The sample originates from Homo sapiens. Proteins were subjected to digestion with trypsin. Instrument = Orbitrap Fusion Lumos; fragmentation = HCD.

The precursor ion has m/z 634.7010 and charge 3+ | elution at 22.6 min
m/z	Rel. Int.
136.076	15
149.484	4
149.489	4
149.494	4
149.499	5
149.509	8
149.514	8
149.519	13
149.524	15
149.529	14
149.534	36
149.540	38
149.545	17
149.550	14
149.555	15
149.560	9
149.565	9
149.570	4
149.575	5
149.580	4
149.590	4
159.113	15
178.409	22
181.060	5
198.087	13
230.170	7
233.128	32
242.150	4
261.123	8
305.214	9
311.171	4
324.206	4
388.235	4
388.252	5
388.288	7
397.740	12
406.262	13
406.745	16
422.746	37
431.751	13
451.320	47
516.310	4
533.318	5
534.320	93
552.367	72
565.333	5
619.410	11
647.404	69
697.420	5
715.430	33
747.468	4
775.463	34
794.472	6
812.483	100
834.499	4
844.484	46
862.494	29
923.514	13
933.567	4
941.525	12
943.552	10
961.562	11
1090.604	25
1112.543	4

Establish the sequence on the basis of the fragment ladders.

The precursor at m/z 634.7010 with charge 3+ has a neutral mass of 1901.081 Da.

y series, read from the C-terminus, beginning at water plus a proton (19.018):
y1 451.320: +432.302 = K(+304.21)
y2 552.367: +101.047 = T
y3 715.430: +163.063 = Y
y4 812.483: +97.053 = P
y5 941.525: +129.042 = E
What remains between the final y ion and the whole peptide (MH+)? 960.56 = a gap of unknown composition

b ladder (N-terminus first), start = proton (1.007):
b1 406.262: +405.255 = T with the terminal +304.21
b2 534.320: +128.058 = Q
b3 647.404: +113.084 = L/I
b4 775.463: +128.059 = Q
b5 862.494: +87.031 = S
b6 961.562: +99.068 = V
b7 1090.604: +129.042 = E

Record: peptide (tmtpro)-TQIQSVEPYTK(tmtpro), matched; mass 1901.076 Da, calculated. The ladders do not distinguish L from I.

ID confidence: almost certain, 99%
Labelled peaks: [(451.320, "y1"), (552.367, "y2"), (715.430, "y3"), (812.483, "y4"), (406.745, "y4^2"), (941.525, "y5"), (406.262, "b1"), (534.320, "b2"), (647.404, "b3"), (775.463, "b4"), (862.494, "b5"), (961.562, "b6"), (1090.604, "b7"), (697.420, "y3-18"), (794.472, "y4-18"), (397.740, "y4-18^2"), (923.514, "y5-18"), (516.310, "b2-18"), (844.484, "b5-18"), (943.552, "b6-18"), (619.410, "a3"), (747.468, "a4"), (834.499, "a5"), (933.567, "a6"), (233.128, "int PY-28"), (242.150, "int QI"), (261.123, "int PY"), (136.076, "immonium Y"), (305.214, "whole tag")]